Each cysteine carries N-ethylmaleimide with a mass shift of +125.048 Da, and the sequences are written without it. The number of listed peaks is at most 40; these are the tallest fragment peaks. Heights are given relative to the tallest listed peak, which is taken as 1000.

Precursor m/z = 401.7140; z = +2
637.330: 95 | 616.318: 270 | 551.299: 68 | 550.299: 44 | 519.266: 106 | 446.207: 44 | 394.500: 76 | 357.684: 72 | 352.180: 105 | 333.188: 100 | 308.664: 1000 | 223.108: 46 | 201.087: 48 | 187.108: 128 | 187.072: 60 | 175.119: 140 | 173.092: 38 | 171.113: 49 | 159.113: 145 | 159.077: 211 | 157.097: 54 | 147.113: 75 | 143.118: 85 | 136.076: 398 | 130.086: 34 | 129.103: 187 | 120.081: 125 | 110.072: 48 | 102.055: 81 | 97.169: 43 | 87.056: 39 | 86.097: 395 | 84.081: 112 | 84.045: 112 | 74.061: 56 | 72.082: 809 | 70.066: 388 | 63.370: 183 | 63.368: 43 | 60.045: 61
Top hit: VSPWTGR
Confidence in the match: 98%
Mods: none
Precursor error: +0.1 ppm
Share of listed intensity explained: 57%
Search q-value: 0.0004
Observed mass: 801.413 Da
Fragment matches:
60.045  Imm-S
70.066  Imm-P
72.082  Imm-V
74.061  Imm-T
159.077  int TG
159.113  a2
175.119  y1
187.108  b2
308.664  y5(2+)
333.188  y3
352.180  y6(2+)
519.266  y4
616.318  y5

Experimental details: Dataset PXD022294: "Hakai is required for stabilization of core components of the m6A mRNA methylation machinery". The biological source of the sample is Drosophila melanogaster. The proteins underwent trypsin digestion. Fragment spectra were generated by HCD and measured on Q Exactive Plus.